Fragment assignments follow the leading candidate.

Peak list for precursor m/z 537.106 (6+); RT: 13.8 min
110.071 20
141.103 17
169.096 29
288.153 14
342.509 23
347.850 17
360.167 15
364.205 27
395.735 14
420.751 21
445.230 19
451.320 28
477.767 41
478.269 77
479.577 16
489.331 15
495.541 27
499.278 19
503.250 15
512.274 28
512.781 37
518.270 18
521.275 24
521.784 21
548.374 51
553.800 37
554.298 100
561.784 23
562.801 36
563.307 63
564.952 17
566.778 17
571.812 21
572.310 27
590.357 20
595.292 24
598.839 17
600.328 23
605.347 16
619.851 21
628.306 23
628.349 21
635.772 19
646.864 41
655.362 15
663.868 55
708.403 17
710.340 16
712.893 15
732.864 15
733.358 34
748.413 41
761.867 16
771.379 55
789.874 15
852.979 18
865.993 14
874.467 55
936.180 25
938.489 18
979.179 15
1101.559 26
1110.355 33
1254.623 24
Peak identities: 548.37 -> y2; 512.78 -> y6²⁺ 13C; 512.27 -> y6²⁺; 451.32 -> y1; 110.07 -> imm(H); 708.40 -> y3; 605.35 -> b2; 789.87 -> b12²⁺; 732.86 -> b10²⁺
First choice: [TMTpro]-HYALNC[Carbamidomethyl]C[Carbamidomethyl]GLAGGVEQFISDIC[Carbamidomethyl]PK[TMTpro] 0.70; alternatively something else 0.30
Measured neutral mass: 3216.592 Da

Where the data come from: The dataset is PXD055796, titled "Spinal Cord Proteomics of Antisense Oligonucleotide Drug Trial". Sample: Homo sapiens. Sample details: run type: fraction series; material: spinal cord tissue; extract: high-pH reversed-phase peptide fraction; fraction: 06. Peptides were produced with trypsin as the protease. MS/MS on Orbitrap Astral, fragmentation by HCD.